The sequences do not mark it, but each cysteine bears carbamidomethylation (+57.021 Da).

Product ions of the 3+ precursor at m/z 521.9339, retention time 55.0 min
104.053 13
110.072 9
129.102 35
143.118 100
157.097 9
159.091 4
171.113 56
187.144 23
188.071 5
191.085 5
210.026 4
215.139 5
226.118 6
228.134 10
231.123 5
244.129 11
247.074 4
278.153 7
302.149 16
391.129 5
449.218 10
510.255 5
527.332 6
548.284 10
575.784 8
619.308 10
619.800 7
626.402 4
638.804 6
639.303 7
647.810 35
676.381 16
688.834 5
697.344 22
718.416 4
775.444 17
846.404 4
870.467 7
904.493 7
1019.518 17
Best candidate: AVVGSMDEVKVGNKM 0.99
Chemical formula: C65H114N18O22S2
Calculated monoisotopic mass: 1562.7796 Da
Precursor mass error: +0.1 ppm
Explained peaks: 104.053 = immonium M, 129.102 = int VG-CO, 143.118 = a2, 157.097 = int VG, 171.113 = b2, 226.118 = int VGS-H2O, 244.129 = int VGS, 247.074 = int MD, 278.153 = y2, 391.129 = int GSMD, 449.218 = y4, 548.284 = y5, 575.784 = y10(2+), 638.804 = y12-H2O(2+), 639.303 = y12-H2O(2+)+i, 647.810 = y12(2+), 676.381 = y6, 688.834 = y13-NH3(2+), 697.344 = y13(2+), 775.444 = y7, 904.493 = y8, 1019.518 = y9

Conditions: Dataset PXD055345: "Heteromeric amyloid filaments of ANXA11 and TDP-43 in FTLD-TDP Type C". Derived from Homo sapiens. Conditions of this sample: material: prefrontal cortex, sarkosyl-insoluble filament extract; clinical group: FTLD-TDP type C; extract: sarkosyl-insoluble, chymotrypsin digest; fraction: 3. Enzyme: chymotrypsin. Instrument: Q Exactive Plus, HCD.